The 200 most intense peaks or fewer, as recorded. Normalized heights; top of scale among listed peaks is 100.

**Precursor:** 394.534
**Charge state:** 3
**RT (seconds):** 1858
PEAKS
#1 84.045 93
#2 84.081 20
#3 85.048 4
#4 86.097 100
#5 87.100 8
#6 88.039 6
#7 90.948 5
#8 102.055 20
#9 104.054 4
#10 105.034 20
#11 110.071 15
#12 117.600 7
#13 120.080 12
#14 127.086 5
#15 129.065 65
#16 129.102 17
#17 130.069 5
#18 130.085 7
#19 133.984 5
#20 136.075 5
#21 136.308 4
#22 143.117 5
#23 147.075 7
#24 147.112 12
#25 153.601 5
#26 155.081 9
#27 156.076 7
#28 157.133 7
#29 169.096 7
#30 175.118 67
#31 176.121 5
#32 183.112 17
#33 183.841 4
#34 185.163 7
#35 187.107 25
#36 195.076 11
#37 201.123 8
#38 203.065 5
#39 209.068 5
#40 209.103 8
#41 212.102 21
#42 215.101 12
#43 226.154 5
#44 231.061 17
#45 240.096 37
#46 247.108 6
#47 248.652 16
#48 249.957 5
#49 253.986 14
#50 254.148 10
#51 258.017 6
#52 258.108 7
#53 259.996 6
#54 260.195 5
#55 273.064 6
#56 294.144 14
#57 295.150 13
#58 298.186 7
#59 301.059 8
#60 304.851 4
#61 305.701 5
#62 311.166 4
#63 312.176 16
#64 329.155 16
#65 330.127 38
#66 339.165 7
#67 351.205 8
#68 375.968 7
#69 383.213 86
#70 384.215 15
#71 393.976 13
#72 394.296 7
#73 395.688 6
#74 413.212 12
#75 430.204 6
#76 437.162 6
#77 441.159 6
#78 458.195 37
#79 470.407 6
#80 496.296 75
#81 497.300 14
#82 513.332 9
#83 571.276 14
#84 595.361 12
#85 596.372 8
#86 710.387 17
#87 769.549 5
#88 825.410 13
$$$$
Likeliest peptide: EQVDDVLAHR - 99%
Elemental formula: C49H80N16O18
Bonds covered: 8 of 9
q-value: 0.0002
Species: Nitrospira moscoviensis
Precursor neutral mass: 1180.580 Da
Residues whose order the peaks leave open: E1-Q2
Ion assignments: 175.118 is y(1); 312.176 is y(2); 383.213 is y(3); 496.296 is y(4); 248.652 is y(4) 2+; 595.361 is y(5); 298.186 is y(5) 2+; 710.387 is y(6); 825.410 is y(7); 413.212 is y(7) 2+; 258.108 is b(2); 240.096 is b(2)-H2O; 339.165 is b(3)-H2O; 102.055 is a(1); 187.107 is int. VD-CO; 203.065 is int. DD-CO; 209.103 is int. AH; 215.101 is int. VD; 231.061 is int. DD; 330.127 is int. VDD; 84.045 is imm. E-H2O; 86.097 is imm. L/I; 88.039 is imm. D; 110.071 is imm. H; 85.048 is imm. E-H2O 13C; 87.100 is imm. L/I 13C; 176.121 is y(1) 13C; 384.215 is y(3) 13C; 497.300 is y(4) 13C

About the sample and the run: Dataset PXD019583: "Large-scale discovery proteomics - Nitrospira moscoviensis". The specimen is from Nitrospira moscoviensis. The sample: run type: fraction series; strain: M-1; genome: NZ_CP011801.1; material: cells; medium: NOB mineral salts medium with nitrite; setting: membrane bioreactor, steady state; extract: soluble protein fraction, high pH reversed-phase fractionated; fraction: high pH fraction 2. The digesting enzyme was trypsin. Spectra were acquired on Q Exactive.